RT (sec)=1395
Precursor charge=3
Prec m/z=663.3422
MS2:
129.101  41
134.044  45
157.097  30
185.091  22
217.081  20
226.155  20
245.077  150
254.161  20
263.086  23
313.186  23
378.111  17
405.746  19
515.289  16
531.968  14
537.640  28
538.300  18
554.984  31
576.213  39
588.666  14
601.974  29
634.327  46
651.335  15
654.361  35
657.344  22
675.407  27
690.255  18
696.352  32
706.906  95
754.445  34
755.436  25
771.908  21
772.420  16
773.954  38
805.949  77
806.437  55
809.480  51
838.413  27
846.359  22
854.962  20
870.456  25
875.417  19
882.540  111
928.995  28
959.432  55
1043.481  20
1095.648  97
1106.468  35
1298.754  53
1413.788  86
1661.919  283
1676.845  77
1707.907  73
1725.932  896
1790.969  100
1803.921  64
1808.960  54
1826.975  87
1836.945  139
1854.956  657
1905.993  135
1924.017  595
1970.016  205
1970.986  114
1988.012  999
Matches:
#1 SPKKEALKM(ox)LRNPTDED [confident, 99%]
Formula: C83H142N24O30S
Explained intensity: 69%
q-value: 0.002
From protein: Sodium/myo-inositol cotransporter (SLC5A3, P53794)
Protein positions: 242-258
Observed mass: 1987.005 Da
Residues the ladder does not order: K4-L7
Labelled peaks: 134.044 (y1) | 157.097 (b3++) | 185.091 (b2) | 217.081 (internal TD) | 226.155 (internal PK) | 245.077 (y2-H2O) | 263.086 (y2) | 313.186 (b3) | 378.111 (y3) | 515.289 (b9++) | 576.213 (y5) | 634.327 (y16+++) | 657.344 (prec-H2O+++) | 690.255 (y6) | 706.906 (b12++) | 754.445 (b7) | 755.436 (b13++) | 805.949 (b14++) | 838.413 (y14++) | 846.359 (y7) | 854.962 (b15-NH3++) | 882.540 (b8) | 959.432 (y8) | 1106.468 (y9) | 1298.754 (b11) | 1661.919 (b15-CH4SO) | 1707.907 (b15-H2O) | 1725.932 (b15) | 1790.969 (b16-CH4SO) | 1803.921 (y15) | 1826.975 (a16) | 1836.945 (b16-H2O) | 1854.956 (b16) | 1988.012 (prec)

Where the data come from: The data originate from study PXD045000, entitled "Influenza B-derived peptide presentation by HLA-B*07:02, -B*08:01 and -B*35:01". Origin (species): Homo sapiens. The sample: strain: C1R.B*07:02; material: B-lymphoblastoid cells; genotype: transfected with HLA-B*07:02; treatment: uninfected; extract: HLA class I peptides immunopurified with W6/32 antibody; fraction: pool 4. Sample preparation did not include digestion with a protease. Tandem mass spectra were obtained on Q Exactive.